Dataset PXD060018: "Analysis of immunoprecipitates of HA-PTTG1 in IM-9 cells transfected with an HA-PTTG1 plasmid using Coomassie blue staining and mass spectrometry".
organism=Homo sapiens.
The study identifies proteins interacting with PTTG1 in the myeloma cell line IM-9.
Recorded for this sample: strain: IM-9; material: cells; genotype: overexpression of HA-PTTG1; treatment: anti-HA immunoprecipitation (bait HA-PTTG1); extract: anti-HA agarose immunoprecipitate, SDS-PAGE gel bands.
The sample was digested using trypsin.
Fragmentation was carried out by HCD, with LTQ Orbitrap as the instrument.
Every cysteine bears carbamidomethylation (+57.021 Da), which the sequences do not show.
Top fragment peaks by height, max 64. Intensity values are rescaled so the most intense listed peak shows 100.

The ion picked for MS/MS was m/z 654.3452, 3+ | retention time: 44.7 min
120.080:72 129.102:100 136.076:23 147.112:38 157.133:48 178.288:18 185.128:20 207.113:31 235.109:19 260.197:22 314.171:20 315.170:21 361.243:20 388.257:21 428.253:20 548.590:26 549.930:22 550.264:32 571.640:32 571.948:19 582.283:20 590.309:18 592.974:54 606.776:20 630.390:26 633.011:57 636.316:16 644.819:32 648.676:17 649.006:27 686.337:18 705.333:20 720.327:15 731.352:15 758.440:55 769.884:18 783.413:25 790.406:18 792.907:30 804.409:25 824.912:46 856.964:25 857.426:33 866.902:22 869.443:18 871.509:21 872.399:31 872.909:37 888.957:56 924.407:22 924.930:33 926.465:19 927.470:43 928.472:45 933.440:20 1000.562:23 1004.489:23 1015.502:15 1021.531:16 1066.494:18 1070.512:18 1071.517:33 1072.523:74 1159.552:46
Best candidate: ALKDEEKM[Oxidation]ELQEIQLK
Match probability: 99%
Calculated mass: 1960.0187 Da
Precursor mass error: -2.5 ppm
Bond coverage: 11 of 15
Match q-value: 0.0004
Protein match: Tropomyosin alpha-3 chain (TPM3, P06753)
Protein positions: 135-150
Species: Homo sapiens
Stretches of unproven order: A1-L2, K7-M8, E12-I13
Ion assignments: y1-H2O 129.10; y1 147.11; a2 157.13; b2 185.13; y2 260.20; y3 388.26; b4 428.25; y14(3+) 592.97; y5 630.39; parent-CH4SO(3+) 633.01; parent-NH3(3+) 648.68; parent-NH3(3+) isotope 649.01; b6 686.34; y6 758.44; y13-CH4SO(2+) 792.91; y13(2+) 824.91; y7 871.51; y14(2+) 888.96; y8 1000.56